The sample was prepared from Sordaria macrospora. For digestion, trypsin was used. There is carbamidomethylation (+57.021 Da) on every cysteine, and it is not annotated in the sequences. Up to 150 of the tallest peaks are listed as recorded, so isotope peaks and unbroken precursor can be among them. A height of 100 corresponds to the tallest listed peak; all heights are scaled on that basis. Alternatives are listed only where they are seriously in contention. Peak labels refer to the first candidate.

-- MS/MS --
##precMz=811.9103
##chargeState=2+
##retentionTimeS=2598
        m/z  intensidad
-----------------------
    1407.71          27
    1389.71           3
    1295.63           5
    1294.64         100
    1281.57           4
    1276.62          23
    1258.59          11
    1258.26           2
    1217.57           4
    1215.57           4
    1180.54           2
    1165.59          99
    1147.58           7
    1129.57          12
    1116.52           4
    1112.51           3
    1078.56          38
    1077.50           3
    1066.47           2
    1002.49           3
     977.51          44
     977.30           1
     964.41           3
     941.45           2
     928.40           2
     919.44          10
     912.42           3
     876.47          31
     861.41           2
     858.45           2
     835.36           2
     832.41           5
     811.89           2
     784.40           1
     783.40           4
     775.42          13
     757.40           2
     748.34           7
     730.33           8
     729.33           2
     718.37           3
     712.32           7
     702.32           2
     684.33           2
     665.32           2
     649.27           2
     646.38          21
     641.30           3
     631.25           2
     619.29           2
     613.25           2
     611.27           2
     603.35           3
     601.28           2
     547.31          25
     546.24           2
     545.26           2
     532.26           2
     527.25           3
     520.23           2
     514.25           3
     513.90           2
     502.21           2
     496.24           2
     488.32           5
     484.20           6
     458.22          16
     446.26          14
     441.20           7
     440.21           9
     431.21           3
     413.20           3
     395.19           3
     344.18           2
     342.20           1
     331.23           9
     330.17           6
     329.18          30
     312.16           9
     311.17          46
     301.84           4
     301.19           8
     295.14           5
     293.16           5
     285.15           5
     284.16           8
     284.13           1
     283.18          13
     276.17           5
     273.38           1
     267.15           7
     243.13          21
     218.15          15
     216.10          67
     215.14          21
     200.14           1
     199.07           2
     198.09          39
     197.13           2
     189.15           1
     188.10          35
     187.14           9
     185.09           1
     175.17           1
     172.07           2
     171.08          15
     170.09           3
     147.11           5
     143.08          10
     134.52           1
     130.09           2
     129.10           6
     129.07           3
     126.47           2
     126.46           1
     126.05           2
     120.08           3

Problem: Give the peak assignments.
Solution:
y(1) 147.11
y(2) 218.15
y(3) 331.23
y(4) 446.26
y(5) 547.31
y(6) 646.38
y(7) 775.42
y(8) 876.47
y(9) 977.51
y(10) 1078.56
y(11) 1165.59
y(12) 1294.64
y(13) 1407.71
b(2) 216.10
b(3) 329.18
b(4) 458.22
b(5) 545.26
y(1)-H2O 129.10
y(1)-NH3 130.09
y(11)-H2O 1147.58
y(12)-H2O 1276.62
y(13)-H2O 1389.71
b(2)-H2O 198.09
b(2)-NH3 199.07
b(3)-H2O 311.17
b(3)-NH3 312.16
b(4)-H2O 440.21
b(4)-NH3 441.20
b(5)-H2O 527.25
b(7)-NH3 730.33
a(2) 188.10
a(3) 301.19
int(TI-CO) 187.14
int(TI-H2O) 197.13
int(TI) 215.14
int(IE) 243.13
int(IES) 330.17
int(TIE) 344.18
int(TIES) 431.21
y(12) isotope 1295.63

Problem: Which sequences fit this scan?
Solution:
- NTIESTTTEVTDIAK (prob. 99%)

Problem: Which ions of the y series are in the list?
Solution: y1, y2, y3, y4, y5, y6, y7, y8, y9, y10, y11, y12 and y13.

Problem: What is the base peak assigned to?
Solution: m/z 1294.64 is assigned as y(12), that is, the last 12 residues (ESTTTEVTDIAK), charge 1+.

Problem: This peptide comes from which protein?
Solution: Uncharacterized protein (SMACR_07473, A0A8S8ZDB3), residues 95 to 109.

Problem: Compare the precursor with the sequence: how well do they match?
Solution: Since the calculated m/z is 811.9096, the error works out to +0.9 ppm.